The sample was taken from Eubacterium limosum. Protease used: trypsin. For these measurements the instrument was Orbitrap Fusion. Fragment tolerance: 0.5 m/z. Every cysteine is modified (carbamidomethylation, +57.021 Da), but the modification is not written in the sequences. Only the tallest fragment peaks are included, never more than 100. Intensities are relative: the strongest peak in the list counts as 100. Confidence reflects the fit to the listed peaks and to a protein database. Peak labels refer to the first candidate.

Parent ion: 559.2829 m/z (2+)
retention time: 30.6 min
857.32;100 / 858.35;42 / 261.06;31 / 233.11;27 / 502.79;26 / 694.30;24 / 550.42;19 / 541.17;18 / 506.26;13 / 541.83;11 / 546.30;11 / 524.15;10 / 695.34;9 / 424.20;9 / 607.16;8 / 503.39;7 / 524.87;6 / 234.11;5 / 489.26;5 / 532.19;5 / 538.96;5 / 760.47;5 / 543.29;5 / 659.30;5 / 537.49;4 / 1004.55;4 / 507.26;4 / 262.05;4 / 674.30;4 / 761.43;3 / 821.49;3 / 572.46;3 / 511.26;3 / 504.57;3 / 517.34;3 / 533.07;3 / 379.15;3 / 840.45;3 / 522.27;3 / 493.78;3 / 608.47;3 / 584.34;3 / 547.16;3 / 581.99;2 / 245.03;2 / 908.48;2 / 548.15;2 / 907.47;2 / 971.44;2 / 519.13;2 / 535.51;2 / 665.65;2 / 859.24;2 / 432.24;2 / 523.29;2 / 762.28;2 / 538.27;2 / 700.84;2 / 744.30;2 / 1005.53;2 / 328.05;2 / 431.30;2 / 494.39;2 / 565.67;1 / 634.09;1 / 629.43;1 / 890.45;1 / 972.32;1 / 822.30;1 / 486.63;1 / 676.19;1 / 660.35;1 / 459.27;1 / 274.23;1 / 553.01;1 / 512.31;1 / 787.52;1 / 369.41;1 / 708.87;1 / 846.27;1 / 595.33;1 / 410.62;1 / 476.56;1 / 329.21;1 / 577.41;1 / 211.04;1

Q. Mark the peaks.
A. a2 233.11, b2 261.06, y2 262.05, b3 424.20, y4-NH3 489.26, y8++ 502.79, y4 506.26, y4 isotope 507.26, b4 511.26, b4 isotope 512.31, precursor-H2O++ 550.42, y5 607.16, y6 694.30, y6 isotope 695.34, y7 857.32, y7 isotope 858.35, b8 971.44, b8 isotope 972.32, y8 1004.55, y8 isotope 1005.53

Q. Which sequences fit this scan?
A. LFYSTPFDK
Match confidence: secure

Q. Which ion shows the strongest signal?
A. m/z 857.32 is due to y7, that is, the last 7 residues (YSTPFDK), charge 1+.

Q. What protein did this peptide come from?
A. Flavodoxin family protein (B2M23_09710, A0AAC9QUH4), residues 100 to 108.

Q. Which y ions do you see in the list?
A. y2, y4, y5, y6, y7 and y8.

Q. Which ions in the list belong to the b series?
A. b2, b3, b4 and b8.